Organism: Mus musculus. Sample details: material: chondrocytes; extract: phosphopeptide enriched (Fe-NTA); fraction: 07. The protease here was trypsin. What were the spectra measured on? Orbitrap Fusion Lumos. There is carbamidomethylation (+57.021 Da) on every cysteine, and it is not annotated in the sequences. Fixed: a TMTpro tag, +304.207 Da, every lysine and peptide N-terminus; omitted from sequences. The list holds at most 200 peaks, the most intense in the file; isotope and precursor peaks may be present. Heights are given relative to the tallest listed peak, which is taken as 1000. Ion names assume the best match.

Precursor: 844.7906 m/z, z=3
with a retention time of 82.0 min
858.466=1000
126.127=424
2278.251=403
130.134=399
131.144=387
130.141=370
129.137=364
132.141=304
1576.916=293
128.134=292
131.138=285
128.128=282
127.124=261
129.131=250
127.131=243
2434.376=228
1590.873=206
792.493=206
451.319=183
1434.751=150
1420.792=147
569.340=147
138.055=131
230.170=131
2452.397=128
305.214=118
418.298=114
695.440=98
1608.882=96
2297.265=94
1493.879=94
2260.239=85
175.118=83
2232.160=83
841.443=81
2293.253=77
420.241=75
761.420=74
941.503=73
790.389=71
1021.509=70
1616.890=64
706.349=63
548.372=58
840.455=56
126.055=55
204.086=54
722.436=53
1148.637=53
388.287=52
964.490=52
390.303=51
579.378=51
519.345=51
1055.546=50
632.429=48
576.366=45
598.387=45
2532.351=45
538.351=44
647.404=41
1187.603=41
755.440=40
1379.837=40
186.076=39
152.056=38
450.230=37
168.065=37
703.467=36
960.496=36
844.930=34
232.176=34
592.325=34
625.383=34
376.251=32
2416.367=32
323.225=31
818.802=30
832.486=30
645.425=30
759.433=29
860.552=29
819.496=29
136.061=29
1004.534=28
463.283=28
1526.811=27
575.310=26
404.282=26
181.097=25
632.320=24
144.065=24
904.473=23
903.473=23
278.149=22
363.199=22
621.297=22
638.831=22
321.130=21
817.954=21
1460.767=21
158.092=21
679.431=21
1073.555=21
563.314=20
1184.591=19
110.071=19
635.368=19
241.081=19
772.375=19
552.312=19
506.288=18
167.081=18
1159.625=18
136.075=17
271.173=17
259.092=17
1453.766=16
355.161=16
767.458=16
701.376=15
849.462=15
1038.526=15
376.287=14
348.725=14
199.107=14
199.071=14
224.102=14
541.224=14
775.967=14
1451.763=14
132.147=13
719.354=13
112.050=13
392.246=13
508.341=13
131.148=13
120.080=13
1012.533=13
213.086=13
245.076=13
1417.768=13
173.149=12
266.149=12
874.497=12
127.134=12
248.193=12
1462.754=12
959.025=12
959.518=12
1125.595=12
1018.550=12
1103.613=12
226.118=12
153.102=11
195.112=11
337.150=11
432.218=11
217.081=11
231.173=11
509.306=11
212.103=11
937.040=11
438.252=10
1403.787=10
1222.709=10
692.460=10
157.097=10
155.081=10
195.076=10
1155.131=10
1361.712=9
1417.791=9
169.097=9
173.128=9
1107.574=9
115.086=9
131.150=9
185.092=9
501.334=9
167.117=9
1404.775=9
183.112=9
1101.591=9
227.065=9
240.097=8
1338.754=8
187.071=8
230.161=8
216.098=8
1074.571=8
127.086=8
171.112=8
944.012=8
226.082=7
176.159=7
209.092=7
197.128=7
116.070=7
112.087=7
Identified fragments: 175.118 y1 +R; 363.199 y3 +ST; 450.230 y4 +S; 563.314 y5 +L; 761.420 y7 +PT; 858.466 y8 +P; 418.298 b1 +L; 519.345 b2 +T; 632.429 b3 +L; 703.467 b4 +A; 1379.837 b7 +DKE; 1493.879 b8 +N; 158.092 y1-NH3; 432.218 y4-H2O; 840.455 y8-H2O; 841.443 y8-NH3; 941.503 y9-H3PO4; 1055.546 y10-H3PO4; 1184.591 y11-H3PO4; 1616.890 y12-H3PO4; 501.334 b2-H2O; 1576.916 b9-H3PO4; 390.303 a1; 2532.351 prec; 112.087 immonium R-NH3; 305.214 tag ion; 126.127 reporter; 127.124 reporter; 127.131 reporter; 127.134 reporter; 128.128 reporter; 128.134 reporter; 129.131 reporter; 129.137 reporter; 130.134 reporter; 130.141 reporter; 131.138 reporter; 131.144 reporter; 131.148 reporter; 131.150 reporter; 132.141 reporter; 132.147 reporter
Leading candidate: LTLADKENT[+79.9663]PPTLSSTR
How sure: 0.99
Modifications: phosphorylation on T9
Elemental formula: C94[13C]14H185N24[15N]4O38P
Calculated monoisotopic mass: 2531.3493 Da
From protein: Ribonucleoside-diphosphate reductase subunit M2 (Rrm2, P11157)
Species: Mus musculus
Stretches of unproven order: D5-E7, P11-T12, S15-T16